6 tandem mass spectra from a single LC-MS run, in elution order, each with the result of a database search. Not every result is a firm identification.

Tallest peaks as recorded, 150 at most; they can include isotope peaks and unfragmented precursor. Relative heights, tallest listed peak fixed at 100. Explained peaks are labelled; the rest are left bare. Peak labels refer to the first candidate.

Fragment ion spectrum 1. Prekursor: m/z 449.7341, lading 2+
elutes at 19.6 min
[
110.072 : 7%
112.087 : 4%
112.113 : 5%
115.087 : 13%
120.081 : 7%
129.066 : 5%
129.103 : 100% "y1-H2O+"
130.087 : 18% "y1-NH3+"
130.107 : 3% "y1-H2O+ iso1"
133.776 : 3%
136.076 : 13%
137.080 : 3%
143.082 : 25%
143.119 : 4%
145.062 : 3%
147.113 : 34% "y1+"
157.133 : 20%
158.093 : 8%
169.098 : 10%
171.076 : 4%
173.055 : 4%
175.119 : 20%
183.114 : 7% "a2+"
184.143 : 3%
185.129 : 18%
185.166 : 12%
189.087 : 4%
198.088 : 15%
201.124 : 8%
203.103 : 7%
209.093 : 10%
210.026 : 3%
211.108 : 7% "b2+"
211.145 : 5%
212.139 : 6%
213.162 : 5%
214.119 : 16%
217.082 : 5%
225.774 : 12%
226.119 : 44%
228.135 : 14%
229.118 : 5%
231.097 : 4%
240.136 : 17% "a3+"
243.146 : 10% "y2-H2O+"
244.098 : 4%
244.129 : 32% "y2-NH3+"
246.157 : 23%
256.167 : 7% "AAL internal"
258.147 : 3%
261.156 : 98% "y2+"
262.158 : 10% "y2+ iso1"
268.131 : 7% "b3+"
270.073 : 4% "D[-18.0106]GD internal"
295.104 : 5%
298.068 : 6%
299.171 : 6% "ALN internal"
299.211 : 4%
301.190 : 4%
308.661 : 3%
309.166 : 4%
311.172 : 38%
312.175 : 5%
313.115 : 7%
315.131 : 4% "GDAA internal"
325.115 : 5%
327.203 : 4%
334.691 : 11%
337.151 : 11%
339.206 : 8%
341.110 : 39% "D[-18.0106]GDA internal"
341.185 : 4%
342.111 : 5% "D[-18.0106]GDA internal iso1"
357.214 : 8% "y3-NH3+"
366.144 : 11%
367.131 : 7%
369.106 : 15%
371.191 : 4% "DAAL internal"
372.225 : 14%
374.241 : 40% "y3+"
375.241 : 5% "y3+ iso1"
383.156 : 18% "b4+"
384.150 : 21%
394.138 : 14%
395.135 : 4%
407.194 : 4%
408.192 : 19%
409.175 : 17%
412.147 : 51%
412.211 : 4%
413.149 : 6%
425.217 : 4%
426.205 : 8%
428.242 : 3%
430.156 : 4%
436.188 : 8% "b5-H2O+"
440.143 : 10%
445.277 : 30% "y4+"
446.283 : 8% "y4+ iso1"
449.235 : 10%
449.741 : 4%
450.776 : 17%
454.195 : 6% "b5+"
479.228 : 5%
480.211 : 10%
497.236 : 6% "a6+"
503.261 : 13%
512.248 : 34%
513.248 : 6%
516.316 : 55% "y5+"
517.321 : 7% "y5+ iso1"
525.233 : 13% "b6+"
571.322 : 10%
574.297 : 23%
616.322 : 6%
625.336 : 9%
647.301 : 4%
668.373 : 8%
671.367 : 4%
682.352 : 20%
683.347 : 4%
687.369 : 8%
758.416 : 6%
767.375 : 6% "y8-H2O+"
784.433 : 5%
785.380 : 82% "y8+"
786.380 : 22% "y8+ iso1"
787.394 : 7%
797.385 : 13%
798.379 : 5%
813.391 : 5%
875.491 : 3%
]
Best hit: LD[-18.0106]GDAALNK
P(correct): 0.55
Other possibilities: LDGD[-18.0106]AALNK (0.35)

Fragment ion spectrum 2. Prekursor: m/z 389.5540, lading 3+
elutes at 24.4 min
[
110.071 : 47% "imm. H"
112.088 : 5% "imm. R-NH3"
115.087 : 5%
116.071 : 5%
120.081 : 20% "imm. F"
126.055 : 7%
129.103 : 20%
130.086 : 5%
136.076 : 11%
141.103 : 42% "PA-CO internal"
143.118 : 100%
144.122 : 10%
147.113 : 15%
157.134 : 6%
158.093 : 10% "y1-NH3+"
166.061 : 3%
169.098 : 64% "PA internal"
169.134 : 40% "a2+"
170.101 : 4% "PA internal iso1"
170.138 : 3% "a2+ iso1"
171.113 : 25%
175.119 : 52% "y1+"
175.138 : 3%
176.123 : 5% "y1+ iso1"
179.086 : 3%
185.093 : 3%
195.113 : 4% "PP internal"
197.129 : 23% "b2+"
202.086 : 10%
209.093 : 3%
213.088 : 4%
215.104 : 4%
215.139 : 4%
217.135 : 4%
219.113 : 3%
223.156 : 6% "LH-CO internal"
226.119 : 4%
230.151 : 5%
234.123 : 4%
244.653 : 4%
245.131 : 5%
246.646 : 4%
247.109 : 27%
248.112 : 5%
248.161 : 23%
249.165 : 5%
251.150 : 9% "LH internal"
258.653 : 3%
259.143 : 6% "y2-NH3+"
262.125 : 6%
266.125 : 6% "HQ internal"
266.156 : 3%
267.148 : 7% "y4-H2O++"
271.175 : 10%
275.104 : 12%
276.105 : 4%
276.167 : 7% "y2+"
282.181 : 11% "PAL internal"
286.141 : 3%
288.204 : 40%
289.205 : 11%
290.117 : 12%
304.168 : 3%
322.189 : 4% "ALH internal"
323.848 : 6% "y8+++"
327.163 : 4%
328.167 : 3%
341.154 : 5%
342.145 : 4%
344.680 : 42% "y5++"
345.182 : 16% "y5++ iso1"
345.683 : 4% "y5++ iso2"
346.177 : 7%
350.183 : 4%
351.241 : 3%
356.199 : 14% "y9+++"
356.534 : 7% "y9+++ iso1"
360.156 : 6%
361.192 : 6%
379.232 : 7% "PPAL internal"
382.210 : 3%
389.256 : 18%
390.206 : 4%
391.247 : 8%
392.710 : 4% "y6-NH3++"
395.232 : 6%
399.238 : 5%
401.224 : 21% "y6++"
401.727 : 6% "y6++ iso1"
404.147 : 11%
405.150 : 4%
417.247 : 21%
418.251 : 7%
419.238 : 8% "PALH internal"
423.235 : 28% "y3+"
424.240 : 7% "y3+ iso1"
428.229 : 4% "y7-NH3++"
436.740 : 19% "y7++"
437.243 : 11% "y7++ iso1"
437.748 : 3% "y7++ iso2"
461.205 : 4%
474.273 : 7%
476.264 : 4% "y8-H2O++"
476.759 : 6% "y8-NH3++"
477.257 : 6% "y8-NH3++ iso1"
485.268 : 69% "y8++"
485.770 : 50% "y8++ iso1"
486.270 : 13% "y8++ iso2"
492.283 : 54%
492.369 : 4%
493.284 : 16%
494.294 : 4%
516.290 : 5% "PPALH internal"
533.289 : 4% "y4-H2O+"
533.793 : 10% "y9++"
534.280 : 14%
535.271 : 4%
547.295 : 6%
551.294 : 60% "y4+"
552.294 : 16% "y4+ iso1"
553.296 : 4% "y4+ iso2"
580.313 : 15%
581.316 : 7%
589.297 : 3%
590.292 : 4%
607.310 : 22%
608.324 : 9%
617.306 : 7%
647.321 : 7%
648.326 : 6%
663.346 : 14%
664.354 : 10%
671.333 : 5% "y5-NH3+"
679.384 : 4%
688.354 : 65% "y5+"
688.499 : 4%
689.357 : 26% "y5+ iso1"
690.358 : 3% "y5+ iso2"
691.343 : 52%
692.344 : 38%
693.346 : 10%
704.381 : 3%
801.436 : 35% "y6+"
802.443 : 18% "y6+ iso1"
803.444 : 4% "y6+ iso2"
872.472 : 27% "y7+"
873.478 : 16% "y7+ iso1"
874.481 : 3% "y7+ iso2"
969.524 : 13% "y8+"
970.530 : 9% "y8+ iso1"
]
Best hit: VPPALHQFTR picked at isotope +1
P(correct): 0.99
Calculated monoisotopic mass: 1164.6404 Da | Cleavages seen: 9 of 9 | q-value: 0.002

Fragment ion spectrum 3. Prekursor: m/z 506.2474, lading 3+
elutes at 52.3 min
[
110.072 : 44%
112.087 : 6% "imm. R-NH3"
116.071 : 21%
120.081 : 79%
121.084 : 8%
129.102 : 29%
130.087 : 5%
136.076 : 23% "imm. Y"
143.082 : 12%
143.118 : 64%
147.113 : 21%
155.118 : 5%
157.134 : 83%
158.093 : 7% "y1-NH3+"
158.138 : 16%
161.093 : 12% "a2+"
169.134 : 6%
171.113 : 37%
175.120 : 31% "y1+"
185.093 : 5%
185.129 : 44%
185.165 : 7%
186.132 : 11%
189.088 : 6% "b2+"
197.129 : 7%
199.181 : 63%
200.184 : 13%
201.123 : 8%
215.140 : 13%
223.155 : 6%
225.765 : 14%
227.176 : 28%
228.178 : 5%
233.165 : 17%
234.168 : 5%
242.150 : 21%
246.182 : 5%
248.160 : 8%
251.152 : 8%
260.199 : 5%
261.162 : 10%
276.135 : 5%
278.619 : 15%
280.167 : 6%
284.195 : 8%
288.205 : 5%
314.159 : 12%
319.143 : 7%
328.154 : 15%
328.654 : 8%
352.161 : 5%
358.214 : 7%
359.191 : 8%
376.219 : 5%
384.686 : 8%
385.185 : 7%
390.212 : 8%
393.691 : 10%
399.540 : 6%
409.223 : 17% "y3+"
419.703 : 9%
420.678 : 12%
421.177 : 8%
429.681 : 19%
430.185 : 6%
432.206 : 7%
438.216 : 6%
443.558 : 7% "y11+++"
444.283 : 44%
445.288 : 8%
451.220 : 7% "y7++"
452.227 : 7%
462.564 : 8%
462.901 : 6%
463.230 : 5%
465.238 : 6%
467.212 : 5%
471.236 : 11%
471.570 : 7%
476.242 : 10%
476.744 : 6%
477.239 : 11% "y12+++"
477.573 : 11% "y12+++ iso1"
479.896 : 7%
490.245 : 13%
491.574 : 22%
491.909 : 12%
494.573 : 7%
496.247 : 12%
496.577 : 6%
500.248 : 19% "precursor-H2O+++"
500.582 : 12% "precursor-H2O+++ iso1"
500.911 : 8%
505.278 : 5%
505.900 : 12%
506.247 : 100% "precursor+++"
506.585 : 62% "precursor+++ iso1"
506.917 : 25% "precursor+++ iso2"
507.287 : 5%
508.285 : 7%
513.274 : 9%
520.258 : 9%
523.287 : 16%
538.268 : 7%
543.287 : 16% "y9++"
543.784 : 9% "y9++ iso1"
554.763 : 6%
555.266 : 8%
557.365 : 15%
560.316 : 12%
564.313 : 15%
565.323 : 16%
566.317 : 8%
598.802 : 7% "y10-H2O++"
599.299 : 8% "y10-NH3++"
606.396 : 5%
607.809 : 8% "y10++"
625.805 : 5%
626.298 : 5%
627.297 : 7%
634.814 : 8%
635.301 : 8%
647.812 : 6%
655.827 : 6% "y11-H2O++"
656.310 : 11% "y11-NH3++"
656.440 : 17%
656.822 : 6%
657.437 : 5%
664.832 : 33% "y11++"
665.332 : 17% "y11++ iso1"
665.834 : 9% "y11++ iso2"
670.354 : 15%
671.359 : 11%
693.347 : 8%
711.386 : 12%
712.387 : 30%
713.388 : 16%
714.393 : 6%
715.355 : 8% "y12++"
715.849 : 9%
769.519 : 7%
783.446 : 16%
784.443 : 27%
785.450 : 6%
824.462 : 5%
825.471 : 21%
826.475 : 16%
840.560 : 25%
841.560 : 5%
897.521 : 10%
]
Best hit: STNEALLVIEAYR and a calcium ion in place of two protons (+37.947 Da), position not fixed by the fragments
P(correct): 0.35
Other possibilities: none of these (0.65)

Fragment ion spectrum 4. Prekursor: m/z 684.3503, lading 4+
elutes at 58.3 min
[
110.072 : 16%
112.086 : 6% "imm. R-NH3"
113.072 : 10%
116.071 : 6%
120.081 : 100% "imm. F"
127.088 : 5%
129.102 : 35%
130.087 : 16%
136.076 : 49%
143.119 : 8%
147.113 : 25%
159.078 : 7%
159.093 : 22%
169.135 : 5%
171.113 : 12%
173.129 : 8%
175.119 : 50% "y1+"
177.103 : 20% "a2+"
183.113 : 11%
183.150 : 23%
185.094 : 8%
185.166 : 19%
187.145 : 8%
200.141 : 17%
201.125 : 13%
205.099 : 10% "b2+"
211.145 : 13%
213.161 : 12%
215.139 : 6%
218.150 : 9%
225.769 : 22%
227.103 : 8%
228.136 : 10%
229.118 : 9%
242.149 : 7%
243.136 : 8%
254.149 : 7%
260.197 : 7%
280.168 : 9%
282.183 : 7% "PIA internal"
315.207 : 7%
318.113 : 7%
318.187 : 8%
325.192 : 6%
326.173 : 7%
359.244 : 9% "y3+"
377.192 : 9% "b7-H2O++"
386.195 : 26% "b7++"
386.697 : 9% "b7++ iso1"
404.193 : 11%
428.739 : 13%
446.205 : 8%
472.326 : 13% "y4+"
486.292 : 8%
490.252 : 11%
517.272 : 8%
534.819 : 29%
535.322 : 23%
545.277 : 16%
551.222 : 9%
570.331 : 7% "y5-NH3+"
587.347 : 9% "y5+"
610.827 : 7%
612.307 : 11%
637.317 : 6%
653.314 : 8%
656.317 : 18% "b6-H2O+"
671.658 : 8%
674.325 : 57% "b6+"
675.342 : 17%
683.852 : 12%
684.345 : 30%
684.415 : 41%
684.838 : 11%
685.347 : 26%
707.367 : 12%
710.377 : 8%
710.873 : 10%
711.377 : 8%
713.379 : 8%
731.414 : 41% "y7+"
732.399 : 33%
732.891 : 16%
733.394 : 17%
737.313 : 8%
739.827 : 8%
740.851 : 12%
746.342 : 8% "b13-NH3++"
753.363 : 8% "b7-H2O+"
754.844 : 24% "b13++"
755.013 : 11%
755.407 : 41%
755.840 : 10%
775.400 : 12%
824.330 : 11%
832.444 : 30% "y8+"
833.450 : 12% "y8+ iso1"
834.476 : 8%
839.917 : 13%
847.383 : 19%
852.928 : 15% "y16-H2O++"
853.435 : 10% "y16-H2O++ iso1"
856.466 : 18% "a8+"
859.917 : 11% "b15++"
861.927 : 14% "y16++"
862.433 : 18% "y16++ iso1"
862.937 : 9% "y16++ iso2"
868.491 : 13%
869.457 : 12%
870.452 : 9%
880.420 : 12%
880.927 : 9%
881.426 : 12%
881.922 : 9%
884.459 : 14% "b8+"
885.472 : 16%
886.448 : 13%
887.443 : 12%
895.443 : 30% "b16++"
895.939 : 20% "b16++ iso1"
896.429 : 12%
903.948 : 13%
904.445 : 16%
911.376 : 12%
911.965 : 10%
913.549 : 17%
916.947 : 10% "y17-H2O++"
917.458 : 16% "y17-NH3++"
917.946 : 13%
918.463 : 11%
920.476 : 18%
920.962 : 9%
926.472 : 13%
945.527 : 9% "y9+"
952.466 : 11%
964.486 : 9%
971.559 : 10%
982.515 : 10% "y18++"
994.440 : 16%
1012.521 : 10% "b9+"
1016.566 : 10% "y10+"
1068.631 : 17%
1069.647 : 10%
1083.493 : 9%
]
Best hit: GFERPSPIQEESIPIALTGSDILAR + a potassium ion in place of a proton (+37.956 Da) (site open)
P(correct): 0.90

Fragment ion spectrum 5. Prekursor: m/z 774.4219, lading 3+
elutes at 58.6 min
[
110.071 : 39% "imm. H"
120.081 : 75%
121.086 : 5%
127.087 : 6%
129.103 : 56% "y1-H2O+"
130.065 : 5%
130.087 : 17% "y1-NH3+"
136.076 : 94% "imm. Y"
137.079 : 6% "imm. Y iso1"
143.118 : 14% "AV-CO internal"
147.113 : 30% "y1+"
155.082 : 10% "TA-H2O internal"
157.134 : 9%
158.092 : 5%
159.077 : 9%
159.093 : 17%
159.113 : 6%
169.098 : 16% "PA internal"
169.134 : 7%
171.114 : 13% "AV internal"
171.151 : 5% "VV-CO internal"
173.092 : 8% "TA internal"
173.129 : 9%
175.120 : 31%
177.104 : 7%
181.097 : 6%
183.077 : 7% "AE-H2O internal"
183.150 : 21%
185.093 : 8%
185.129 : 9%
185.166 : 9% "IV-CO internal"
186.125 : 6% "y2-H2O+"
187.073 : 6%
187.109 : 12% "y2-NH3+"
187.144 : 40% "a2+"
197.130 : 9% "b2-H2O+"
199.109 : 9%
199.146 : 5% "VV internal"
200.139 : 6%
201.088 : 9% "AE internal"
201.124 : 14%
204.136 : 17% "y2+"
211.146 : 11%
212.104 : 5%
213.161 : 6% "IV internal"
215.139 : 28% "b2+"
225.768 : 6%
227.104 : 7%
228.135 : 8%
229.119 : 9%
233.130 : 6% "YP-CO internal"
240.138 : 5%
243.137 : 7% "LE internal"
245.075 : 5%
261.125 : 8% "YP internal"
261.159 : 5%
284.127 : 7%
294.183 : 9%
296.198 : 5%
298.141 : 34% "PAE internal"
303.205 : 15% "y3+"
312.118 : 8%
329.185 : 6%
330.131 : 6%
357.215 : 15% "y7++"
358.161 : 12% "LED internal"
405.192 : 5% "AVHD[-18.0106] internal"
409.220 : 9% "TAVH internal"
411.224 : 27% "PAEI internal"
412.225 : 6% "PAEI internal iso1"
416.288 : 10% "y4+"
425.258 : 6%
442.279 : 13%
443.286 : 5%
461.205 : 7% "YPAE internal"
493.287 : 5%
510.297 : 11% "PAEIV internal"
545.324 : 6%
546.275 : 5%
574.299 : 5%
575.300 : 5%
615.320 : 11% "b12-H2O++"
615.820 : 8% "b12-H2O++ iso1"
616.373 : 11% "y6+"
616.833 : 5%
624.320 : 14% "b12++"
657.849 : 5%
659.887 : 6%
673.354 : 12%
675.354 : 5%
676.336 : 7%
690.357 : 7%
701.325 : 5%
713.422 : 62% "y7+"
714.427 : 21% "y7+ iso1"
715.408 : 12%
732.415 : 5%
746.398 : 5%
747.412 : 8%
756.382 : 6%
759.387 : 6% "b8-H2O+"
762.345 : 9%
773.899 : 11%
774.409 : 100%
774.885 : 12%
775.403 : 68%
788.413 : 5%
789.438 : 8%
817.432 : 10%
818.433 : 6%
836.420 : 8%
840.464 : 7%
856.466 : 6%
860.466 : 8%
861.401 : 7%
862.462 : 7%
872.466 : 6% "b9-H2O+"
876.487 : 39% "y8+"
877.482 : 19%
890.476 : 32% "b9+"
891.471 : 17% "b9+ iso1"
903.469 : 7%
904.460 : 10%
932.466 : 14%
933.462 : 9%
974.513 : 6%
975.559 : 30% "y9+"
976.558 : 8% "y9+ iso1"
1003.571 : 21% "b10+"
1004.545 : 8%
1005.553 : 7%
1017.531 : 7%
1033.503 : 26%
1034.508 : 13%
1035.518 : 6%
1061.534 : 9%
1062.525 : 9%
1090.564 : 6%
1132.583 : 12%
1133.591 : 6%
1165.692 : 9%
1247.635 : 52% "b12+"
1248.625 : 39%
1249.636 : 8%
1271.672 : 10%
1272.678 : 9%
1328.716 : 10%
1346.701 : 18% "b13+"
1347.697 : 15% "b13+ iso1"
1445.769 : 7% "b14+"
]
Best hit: TLTAVHD[-18.0106]GILEDVVYPAEIVGK
P(correct): 0.40
Other possibilities: TLT[-18.0106]AVHDGILEDVVYPAEIVGK (0.20); TLT[-18.0106]AVHDGLLEDVVYPAEIVGK (0.20); none of these (0.20)

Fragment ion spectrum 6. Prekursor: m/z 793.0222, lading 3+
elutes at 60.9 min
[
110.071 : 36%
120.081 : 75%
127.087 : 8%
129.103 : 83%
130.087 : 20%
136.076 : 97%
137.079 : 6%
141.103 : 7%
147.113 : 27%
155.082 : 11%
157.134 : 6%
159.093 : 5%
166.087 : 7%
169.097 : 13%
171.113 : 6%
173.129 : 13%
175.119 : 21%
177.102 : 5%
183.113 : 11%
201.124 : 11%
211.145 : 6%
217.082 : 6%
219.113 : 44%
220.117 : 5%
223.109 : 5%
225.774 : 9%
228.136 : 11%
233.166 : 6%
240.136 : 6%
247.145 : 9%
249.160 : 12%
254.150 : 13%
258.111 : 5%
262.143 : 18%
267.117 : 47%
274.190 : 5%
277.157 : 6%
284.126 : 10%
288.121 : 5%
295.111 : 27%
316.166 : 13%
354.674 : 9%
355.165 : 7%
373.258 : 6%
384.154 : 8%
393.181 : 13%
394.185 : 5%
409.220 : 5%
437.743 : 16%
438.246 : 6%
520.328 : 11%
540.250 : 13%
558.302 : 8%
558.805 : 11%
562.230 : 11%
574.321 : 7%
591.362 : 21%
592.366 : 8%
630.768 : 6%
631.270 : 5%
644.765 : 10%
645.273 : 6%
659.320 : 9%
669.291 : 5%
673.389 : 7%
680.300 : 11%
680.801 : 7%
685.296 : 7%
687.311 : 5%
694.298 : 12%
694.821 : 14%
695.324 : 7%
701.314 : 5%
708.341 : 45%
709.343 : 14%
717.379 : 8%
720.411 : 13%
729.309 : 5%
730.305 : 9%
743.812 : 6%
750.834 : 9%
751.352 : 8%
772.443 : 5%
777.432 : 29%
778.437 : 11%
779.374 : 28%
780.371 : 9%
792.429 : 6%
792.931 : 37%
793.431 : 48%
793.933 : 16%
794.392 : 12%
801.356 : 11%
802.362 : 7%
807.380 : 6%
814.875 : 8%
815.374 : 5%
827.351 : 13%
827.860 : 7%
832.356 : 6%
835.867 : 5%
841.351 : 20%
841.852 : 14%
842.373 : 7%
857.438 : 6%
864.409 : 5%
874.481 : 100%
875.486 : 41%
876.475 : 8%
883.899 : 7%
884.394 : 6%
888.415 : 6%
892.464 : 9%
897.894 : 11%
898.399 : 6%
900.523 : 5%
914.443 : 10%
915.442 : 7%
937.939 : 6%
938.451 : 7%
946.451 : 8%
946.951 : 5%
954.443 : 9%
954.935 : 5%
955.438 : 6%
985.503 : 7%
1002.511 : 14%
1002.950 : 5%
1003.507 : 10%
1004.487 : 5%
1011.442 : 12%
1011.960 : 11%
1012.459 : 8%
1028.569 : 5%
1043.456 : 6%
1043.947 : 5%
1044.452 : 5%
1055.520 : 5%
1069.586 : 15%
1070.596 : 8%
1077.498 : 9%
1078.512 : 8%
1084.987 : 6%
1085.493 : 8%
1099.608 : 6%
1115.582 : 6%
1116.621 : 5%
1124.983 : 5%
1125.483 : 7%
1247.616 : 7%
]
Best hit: unassigned

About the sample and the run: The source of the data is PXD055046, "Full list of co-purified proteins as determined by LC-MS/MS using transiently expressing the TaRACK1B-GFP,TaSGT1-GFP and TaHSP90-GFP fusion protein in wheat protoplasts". The analysed material came from Triticum aestivum. Conditions of this sample: material: protoplasts; genotype: transient expression of TaSGT1-GFP; treatment: bait TaSGT1-GFP; time: 16 h after transfection; extract: immunoprecipitation eluate. Digestion enzyme: trypsin. Fragmentation | HCD.